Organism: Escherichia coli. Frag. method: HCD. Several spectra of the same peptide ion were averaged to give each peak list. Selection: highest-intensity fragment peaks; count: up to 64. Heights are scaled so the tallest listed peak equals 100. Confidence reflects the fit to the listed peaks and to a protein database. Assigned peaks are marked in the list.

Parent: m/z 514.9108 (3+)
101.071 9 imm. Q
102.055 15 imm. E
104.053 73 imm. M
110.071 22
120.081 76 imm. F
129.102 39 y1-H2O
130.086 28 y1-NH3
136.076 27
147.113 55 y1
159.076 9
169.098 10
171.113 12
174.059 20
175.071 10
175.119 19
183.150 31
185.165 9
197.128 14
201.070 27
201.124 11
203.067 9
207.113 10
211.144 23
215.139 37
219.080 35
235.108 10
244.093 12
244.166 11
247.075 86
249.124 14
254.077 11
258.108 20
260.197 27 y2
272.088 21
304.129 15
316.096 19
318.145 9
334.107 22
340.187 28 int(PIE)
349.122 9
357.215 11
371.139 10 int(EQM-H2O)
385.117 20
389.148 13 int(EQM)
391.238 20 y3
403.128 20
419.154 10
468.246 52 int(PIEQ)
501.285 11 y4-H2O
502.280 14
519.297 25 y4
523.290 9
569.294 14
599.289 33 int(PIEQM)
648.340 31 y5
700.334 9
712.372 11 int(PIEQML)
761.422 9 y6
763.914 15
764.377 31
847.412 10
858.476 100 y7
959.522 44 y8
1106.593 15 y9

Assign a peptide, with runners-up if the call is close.
- M[Oxidation]DSSFTPIEQMLK (confidence 0.99)

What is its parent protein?
Transcriptional repressor MprA (mprA, P0ACR9), residues 1 to 13.